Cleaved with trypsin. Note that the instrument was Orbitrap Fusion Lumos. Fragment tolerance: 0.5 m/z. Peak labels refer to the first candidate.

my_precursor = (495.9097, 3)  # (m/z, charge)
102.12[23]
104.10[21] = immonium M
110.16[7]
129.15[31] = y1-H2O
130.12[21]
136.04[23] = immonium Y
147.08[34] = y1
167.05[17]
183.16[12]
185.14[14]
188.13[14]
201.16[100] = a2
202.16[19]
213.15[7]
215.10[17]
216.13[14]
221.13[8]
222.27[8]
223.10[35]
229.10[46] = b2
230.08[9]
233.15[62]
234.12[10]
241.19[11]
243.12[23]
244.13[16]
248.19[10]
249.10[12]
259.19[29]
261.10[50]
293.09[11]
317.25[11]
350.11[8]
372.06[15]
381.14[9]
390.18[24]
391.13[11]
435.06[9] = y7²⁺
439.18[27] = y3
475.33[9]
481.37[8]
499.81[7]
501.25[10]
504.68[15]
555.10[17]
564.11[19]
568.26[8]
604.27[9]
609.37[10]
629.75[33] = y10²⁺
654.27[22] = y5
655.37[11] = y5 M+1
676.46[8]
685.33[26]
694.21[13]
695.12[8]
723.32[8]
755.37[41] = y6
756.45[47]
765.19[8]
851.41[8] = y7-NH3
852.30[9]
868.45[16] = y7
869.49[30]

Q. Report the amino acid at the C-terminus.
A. Lysine [K].

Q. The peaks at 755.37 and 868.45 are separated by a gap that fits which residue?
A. The difference is 113.08, which corresponds to leucine or isoleucine (L/I), residue mass 113.08.

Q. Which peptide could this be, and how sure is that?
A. VEMEELTSKYEK
Match confidence: secure